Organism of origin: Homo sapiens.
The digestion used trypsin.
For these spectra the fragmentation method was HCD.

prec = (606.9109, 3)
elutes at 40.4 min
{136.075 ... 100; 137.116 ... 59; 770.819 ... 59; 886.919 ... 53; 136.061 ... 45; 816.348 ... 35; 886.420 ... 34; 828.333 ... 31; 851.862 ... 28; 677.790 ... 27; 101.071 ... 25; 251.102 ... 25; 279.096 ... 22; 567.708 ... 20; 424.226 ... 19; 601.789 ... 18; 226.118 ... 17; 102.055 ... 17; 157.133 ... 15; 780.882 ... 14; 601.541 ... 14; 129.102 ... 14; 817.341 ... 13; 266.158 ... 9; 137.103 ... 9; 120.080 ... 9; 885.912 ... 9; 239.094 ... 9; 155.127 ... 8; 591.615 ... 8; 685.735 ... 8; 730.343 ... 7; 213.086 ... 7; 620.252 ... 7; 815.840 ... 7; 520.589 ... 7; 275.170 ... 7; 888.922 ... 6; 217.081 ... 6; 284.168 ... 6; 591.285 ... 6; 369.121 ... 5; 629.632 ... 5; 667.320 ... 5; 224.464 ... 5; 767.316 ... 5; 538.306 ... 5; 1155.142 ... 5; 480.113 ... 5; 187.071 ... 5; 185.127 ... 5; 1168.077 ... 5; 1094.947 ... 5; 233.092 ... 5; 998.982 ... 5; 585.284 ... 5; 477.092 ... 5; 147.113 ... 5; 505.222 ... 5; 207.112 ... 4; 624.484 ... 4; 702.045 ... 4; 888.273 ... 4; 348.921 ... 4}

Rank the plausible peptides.
YDGESDKEQFDDDQK - 90%

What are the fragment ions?
- 101.07: Imm-Q
- 102.06: Imm-E
- 120.08: Imm-F
- 129.10: y1-H2O
- 136.08: Imm-Y
- 147.11: y1
- 251.10: a2
- 275.17: y2
- 279.10: b2
- 505.22: y4
- 620.25: y5
- 677.79: y11++
- 767.32: y6
- 770.82: y13++
- 828.33: y14++

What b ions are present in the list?
b2.

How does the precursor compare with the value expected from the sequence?
Calc. m/z 606.9149, error -6.5 ppm.